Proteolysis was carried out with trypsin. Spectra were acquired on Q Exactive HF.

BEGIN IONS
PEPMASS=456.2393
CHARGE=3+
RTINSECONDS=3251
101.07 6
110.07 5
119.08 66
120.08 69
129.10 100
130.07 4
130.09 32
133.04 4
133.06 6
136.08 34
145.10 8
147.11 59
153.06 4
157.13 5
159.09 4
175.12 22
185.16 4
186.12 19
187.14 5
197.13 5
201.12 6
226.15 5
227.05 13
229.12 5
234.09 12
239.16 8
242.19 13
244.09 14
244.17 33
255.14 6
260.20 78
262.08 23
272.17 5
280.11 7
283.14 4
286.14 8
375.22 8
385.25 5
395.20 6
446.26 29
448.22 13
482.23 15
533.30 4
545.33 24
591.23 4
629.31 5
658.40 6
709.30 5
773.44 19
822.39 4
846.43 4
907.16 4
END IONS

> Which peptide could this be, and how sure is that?
TC(cam)FGKDLVADLK
P(correct): 99%
Other contenders: none found

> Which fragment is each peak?
120.08 -> F immonium; 129.10 -> y1-H2O; 130.09 -> y1-NH3; 133.04 -> C(cam) immonium; 147.11 -> y1; 186.12 -> GK internal; 201.12 -> DL-CO internal; 229.12 -> DL internal; 234.09 -> a2; 242.19 -> y2-H2O; 260.20 -> y2; 262.08 -> b2; 286.14 -> VAD internal; 375.22 -> y3; 446.26 -> y4; 448.22 -> FGKD internal; 545.33 -> y5; 709.30 -> b6; 773.44 -> y7; 822.39 -> b7

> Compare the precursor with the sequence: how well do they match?
Compared with the calculated m/z (456.2394), the error amounts to -0.1 ppm.